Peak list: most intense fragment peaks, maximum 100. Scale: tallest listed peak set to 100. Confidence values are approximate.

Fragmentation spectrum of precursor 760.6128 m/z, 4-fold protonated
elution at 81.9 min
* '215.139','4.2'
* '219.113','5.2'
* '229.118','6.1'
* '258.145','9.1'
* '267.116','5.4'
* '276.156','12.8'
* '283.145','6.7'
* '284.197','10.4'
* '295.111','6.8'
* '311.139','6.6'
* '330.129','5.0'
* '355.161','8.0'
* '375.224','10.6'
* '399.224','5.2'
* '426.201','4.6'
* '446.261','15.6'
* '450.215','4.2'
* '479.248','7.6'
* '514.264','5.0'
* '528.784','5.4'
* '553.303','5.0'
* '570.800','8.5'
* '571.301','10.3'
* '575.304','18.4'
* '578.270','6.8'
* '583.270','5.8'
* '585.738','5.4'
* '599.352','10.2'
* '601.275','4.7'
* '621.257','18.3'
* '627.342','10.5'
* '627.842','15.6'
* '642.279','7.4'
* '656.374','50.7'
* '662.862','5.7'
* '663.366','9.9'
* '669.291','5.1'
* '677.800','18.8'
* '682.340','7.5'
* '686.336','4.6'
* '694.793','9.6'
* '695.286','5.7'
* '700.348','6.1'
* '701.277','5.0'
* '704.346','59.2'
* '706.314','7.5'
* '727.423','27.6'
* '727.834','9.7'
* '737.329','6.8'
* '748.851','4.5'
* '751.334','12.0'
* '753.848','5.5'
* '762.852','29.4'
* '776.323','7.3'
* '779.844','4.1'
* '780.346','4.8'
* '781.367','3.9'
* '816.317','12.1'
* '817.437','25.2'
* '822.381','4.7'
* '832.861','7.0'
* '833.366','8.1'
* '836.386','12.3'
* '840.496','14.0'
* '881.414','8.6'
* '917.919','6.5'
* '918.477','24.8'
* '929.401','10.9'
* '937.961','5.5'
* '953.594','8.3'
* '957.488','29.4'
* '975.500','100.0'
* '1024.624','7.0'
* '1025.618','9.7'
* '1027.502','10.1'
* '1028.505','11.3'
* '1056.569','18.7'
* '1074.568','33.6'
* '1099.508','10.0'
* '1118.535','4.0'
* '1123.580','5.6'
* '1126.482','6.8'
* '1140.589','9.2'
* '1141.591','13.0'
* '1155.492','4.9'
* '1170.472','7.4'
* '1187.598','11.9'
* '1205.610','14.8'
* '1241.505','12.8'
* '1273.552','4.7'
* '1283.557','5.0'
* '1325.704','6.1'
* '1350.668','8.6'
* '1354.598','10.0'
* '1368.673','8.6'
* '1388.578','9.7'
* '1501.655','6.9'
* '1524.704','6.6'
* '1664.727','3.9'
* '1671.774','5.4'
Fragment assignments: 276.156 -> y2 +EK; 375.224 -> y3 +V; 446.261 -> y4 +A; 575.304 -> y5 +E; 704.346 -> y6 +E; 817.437 -> y7 +I; 918.477 -> y8 +T; 975.500 -> y9 +G; 1074.568 -> y10 +V; 1205.610 -> y11 +M; 1368.673 -> y12 +Y; 284.197 -> b3 +GIL; 399.224 -> b4 +D; 1099.508 -> b10; 1524.704 -> b14; 762.852 -> b14 2+; 1671.774 -> b15 +F; 836.386 -> b15 2+; 917.919 -> b16 2+ +Y; 258.145 -> y2-H2O; 686.336 -> y6-H2O; 957.488 -> y9-H2O; 479.248 -> y9-H2O 2+; 528.784 -> y10-H2O 2+; 1187.598 -> y11-H2O; 1350.668 -> y12-H2O; 753.848 -> b14-H2O 2+; 215.139 -> internal TI; 219.113 -> internal AF; 229.118 -> internal LD; 267.116 -> internal YM-CO; 283.145 -> internal FY-CO; 295.111 -> internal YM; 311.139 -> internal FY; 330.129 -> internal EEA; 355.161 -> internal PEQ; 426.201 -> internal PEQA
Suggested sequence: GILDGDYDHLPEQAFYMVGTIEEAVEK
Est. probability: 0.99
Modified residues: none
Formula: C136H203N31O46S
Cleavages seen: 15 of 26
Organism: Photorhabdus laumondii
Observed mass: 3038.422 Da
Residues whose order the peaks leave open: G1-L3, G5-L10, P11-A14, E26-K27
Probable co-eluting peptide: QLTNLAAEEGLIALIAGPDVLR (3+, m/z 759.77): 599.352 -> y5; 656.374 -> y6; 840.496 -> y8; 1024.624 -> y10; 1027.502 -> b10; 1140.589 -> b11

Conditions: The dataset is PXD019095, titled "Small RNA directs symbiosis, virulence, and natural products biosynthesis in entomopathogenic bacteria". Derived from Photorhabdus laumondii. Cleaved with trypsin. Acquisition was done on Q Exactive.